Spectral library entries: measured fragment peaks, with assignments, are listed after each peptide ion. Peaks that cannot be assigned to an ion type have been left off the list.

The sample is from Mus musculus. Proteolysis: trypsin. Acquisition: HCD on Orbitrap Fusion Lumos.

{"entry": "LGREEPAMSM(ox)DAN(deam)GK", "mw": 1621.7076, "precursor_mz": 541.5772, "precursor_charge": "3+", "ms2": [[129.102, 64, "y1-H2O"], [130.086, 16, "y1-NH3"], [147.112, 24, "y1"], [187.108, 19, "y2-NH3"], [204.134, 28, "y2"], [319.161, 28, "y3"], [341.678, 33, "b6^2+"], [390.199, 20, "y4"], [505.227, 28, "y5"], [585.300, 45, "b5"], [652.252, 17, "y6"], [675.295, 26, "y7-CH4SO"], [725.394, 25, "a7"], [739.290, 35, "y7"], [753.388, 100, "b7"], [870.328, 24, "y8"], [884.420, 20, "b8"]]}
Chance of being right: 95%

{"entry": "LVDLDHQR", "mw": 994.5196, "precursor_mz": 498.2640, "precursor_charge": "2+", "ms2": [[110.071, 8, "imm. H"], [175.119, 12, "y1"], [185.165, 56, "a2"], [213.159, 11, "b2"], [253.092, 4, "internal DH"], [303.176, 8, "y2"], [328.187, 12, "b3"], [334.677, 7, "y5^2+"], [392.190, 17, "y6^2+"], [440.236, 46, "y3"], [441.724, 13, "y7^2+"], [555.263, 23, "y4"], [668.347, 30, "y5"], [765.360, 5, "y6-H2O"], [766.349, 11, "y6-NH3"], [783.374, 100, "y6"], [882.442, 15, "y7"]]}
Chance of being right: 99%